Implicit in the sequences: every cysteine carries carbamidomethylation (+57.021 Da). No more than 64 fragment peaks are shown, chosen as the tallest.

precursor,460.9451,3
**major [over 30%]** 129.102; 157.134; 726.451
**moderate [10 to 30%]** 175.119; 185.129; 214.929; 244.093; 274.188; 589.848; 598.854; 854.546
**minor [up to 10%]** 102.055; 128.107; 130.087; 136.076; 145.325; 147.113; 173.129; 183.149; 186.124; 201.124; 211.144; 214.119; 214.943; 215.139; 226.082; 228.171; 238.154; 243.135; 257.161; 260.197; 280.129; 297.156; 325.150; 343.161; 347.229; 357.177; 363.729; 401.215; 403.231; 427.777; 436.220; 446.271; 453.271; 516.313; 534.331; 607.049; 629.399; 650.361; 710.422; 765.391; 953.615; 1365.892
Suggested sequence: AIENVKPLLEVR (0.99)
Elemental formula: C62H109N17O18; Calculated monoisotopic mass: 1379.8136 Da; Precursor error: -0.1 ppm; Explained intensity: 79%; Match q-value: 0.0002; From protein: Small ribosomal subunit protein uS7 (rpsG, B9L7J9); Position in protein: 64-75; Measured neutral mass: 1379.813 Da
Ions assigned: [(102.055, "imm. E"), (157.134, "a2"), (175.119, "y1"), (183.149, "int(PL-CO)"), (185.129, "b2"), (186.124, "int(NV-CO)"), (211.144, "int(PL)"), (214.119, "int(NV)"), (215.139, "int(IE-CO)"), (226.082, "int(EN-H2O)"), (228.171, "int(VK)"), (243.135, "int(IE)"), (244.093, "int(EN)"), (257.161, "y2-NH3"), (274.188, "y2"), (325.150, "int(ENV-H2O)"), (343.161, "int(ENV)"), (357.177, "int(IEN)"), (363.729, "y6 2+"), (403.231, "y3"), (427.777, "y7 2+"), (453.271, "int(PLLE)"), (516.313, "y4"), (534.331, "y9 2+"), (589.848, "y10-H2O 2+"), (598.854, "y10 2+"), (629.399, "y5"), (726.451, "y6"), (854.546, "y7"), (953.615, "y8")]

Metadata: Taxon: Nautilia sp. PV-1. Sample conditions: strain: PV-1; material: cells; genome: NZ_CP026530. The proteins were cleaved with trypsin. Which instrument? Q Exactive HF.